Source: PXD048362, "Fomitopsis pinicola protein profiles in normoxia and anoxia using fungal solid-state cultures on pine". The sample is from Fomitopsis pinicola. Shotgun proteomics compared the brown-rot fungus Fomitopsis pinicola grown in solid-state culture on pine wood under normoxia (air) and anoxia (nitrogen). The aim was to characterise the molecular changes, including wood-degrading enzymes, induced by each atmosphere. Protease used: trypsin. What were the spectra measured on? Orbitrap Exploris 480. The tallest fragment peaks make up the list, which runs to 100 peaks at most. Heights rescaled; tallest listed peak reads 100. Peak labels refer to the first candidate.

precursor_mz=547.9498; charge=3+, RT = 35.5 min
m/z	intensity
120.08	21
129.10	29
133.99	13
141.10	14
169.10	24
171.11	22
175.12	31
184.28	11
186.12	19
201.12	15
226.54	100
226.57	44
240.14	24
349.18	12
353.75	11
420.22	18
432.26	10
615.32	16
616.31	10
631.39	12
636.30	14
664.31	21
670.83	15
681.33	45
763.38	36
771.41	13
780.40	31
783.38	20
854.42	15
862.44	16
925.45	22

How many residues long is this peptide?
Residue count: 15.

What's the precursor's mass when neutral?
(m/z − 1.00728) × 3 = 1640.828 Da.

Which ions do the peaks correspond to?
175.12 = y1+ | 349.18 = y3+ | 420.22 = y4+ | 681.33 = y6+ | 780.40 = y7+ | 664.31 = b6+ | 763.38 = b7+ | 862.44 = b8+ | 120.08 = F immonium

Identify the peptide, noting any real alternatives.
KHPDADVVVNFASSR
Probability correct: 99%

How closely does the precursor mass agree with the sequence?
The computed m/z is 547.9496; the error is therefore +0.3 ppm.

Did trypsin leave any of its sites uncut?
No cut occurred after K1, so the count is 1.

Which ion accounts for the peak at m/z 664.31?
m/z 664.31, ion b6+, the first 6 residues (KHPDAD), charge 1+.